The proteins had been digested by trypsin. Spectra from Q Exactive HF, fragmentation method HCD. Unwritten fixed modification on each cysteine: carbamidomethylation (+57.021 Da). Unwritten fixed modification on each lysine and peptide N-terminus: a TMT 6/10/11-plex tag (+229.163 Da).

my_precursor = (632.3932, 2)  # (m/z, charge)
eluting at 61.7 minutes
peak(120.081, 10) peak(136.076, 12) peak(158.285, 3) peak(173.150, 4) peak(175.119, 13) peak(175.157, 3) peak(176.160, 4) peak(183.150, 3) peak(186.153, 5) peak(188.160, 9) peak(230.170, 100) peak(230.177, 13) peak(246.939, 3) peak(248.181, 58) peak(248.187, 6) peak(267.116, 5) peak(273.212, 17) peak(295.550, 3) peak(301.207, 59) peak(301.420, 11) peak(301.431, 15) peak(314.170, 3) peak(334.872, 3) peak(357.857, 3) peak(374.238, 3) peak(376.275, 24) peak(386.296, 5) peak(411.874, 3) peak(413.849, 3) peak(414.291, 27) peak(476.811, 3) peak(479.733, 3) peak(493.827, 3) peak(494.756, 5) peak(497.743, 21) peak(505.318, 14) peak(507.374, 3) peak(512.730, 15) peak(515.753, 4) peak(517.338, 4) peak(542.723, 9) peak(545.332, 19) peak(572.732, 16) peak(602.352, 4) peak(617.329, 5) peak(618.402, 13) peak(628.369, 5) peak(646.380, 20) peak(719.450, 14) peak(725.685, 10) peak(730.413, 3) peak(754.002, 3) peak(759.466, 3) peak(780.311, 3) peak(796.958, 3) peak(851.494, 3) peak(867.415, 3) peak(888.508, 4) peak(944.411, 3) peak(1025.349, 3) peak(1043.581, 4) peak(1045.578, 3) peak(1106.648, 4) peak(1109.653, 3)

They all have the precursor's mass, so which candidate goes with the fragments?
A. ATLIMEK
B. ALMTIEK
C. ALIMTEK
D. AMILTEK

B
Matched b and y ions stand at 5 for A, 10 for B, 6 for C and 7 for D.

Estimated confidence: firm
Fragment assignments:
ion	m/z
y1	376.275
y2	505.318
y3	618.402
y4	719.450
b1	301.207
b2	414.291
b3	545.332
b4	646.380
b5	759.466
b6	888.508
b4-H2O	628.369
a1	273.212
a2	386.296
a3	517.338
tag ion	230.170